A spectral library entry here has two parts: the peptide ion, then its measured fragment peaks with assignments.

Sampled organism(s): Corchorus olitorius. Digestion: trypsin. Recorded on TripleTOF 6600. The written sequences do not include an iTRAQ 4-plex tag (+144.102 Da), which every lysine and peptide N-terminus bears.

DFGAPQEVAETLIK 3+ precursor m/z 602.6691
101.078 ... 5
102.052 ... 11 [immonium E]
143.111 ... 5
145.107 ... 5 [intact tag]
173.088 ... 5
175.118 ... 6
187.142 ... 5
213.083 ... 5
215.139 ... 5
226.121 ... 11 [int. GAP]
284.125 ... 9 [int. AET-18]
289.211 ... 22
290.211 ... 10
291.214 ... 32 [y1]
302.136 ... 6 [int. AET]
338.138 ... 9
355.158 ... 11 [int. PQE]
355.203 ... 5
402.303 ... 15
404.299 ... 30 [y2]
444.212 ... 10
448.181 ... 6
462.228 ... 13
464.226 ... 16 [b3]
505.261 ... 6
507.274 ... 9 [a4]
515.365 ... 9
517.391 ... 11 [y3]
533.259 ... 46
534.249 ... 4
535.257 ... 100 [b4]
539.317 ... 5
548.376 ... 4
565.272 ... 4
616.416 ... 4
618.448 ... 5 [y4]
635.361 ... 4
732.382 ... 4 [a6]
745.463 ... 5
748.477 ... 2
758.380 ... 5
759.364 ... 4
760.353 ... 5 [b6]
800.454 ... 4
816.508 ... 10
818.513 ... 5 [y6]
860.419 ... 2
861.415 ... 4 [a7]
887.413 ... 9
889.422 ... 14 [b7]
890.446 ... 3
921.489 ... 2
935.519 ... 2
943.536 ... 1
943.584 ... 1
960.485 ... 2
969.479 ... 1
969.536 ... 1
987.453 ... 3
1044.619 ... 2
1044.678 ... 1
1058.601 ... 4
1244.591 ... 2
1268.514 ... 2
Reliability: 99%

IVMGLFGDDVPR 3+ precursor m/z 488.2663
120.079 ... 100 [immonium F]
145.112 ... 2 [intact tag]
175.122 ... 2 [y1]
230.200 ... 1 [a1]
255.147 ... 3 [y2-17]
258.194 ... 4 [b1]
272.168 ... 3 [y2]
357.268 ... 3 [b2]
371.241 ... 3 [y3]
486.271 ... 3 [y4]
545.334 ... 5 [b4]
601.293 ... 2 [y5]
630.419 ... 1
658.316 ... 6 [y6]
805.379 ... 2 [y7]
Reliability: 99%

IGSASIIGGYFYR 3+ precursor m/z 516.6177
136.076 ... 44 [immonium Y]
145.114 ... 38
159.095 ... 12
175.120 ... 25 [y1]
193.105 ... 31
251.102 ... 12
268.063 ... 19
278.109 ... 56 [int. GGY]
315.225 ... 19 [b2]
321.167 ... 29 [y2-17]
338.208 ... 19
340.190 ... 12
348.238 ... 19
388.267 ... 12
390.279 ... 19
390.318 ... 12
473.273 ... 39 [b4]
486.244 ... 19 [y8-17(2+)]
532.337 ... 19
542.312 ... 100 [b5-18]
560.235 ... 12
560.308 ... 69 [b5]
560.351 ... 31
655.397 ... 25 [b6-18]
655.462 ... 12
671.339 ... 19
673.418 ... 25 [b6]
705.334 ... 31 [y5]
717.338 ... 12
717.391 ... 12
762.358 ... 58 [y6]
762.417 ... 12
763.385 ... 12
875.436 ... 50 [y7]
875.569 ... 6
897.370 ... 5
960.614 ... 5
963.484 ... 5
986.586 ... 5
1114.639 ... 5
1225.673 ... 5
1441.718 ... 6
Reliability: 99%

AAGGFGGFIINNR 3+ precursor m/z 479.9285
120.079 ... 100 [immonium F]
129.075 ... 2
145.116 ... 4
158.088 ... 2
175.120 ... 4 [y1]
188.148 ... 3 [a1]
216.145 ... 4 [b1]
229.102 ... 2
272.137 ... 6 [y2-17]
287.186 ... 2 [b2]
289.158 ... 2 [y2]
342.181 ... 2 [int. INN]
344.208 ... 3 [b3]
386.176 ... 5 [y3-17]
400.227 ... 2
401.230 ... 37 [b4]
402.244 ... 2
403.211 ... 14 [y3]
482.237 ... 2
499.271 ... 2 [y4-17]
516.289 ... 85 [y4]
520.309 ... 7 [a5]
548.295 ... 5 [b5]
604.333 ... 2
605.312 ... 9 [b6]
612.337 ... 2 [y5-17]
629.379 ... 11 [y5]
629.413 ... 3
634.344 ... 2 [a7]
662.341 ... 64 [b7]
781.411 ... 5 [a8]
809.413 ... 4 [b8]
890.476 ... 2 [y8]
Reliability: 99%